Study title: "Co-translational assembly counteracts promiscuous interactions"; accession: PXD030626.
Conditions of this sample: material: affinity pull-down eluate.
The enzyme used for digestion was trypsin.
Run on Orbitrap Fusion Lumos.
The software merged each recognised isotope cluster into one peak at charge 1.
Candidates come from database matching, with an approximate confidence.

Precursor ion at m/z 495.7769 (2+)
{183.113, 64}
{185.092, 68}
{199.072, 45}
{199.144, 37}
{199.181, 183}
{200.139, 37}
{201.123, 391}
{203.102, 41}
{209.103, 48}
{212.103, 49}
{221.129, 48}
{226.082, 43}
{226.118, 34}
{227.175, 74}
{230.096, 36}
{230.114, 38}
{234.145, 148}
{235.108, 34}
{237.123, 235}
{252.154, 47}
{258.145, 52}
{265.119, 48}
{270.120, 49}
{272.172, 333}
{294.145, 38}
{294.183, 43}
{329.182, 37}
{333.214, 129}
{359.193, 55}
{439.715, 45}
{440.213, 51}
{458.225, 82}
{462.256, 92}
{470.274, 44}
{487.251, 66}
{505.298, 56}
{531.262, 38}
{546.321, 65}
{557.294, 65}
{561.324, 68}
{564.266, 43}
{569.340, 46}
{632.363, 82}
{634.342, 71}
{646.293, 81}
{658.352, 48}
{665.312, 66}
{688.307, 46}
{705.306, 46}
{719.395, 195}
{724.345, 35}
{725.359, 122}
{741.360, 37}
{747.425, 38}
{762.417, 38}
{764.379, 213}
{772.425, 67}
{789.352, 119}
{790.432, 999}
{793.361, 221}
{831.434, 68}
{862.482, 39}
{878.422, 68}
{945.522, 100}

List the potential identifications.
1) TVASAVEVSK - 99%

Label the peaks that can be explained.
183.113,b2-H2O
201.123,b2
212.103,int. ASA-H2O
230.114,int. ASA
234.145,y2
258.145,int. VAS
329.182,int. VASA
333.214,y3
359.193,b4
462.256,y4
561.324,y5
632.363,y6
719.395,y7
772.425,y8-H2O
790.432,y8

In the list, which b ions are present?
b2 and b4.

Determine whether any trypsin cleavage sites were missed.
Zero missed sites.

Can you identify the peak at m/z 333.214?
m/z 333.214: y3, the last 3 residues (VSK), charge 1+.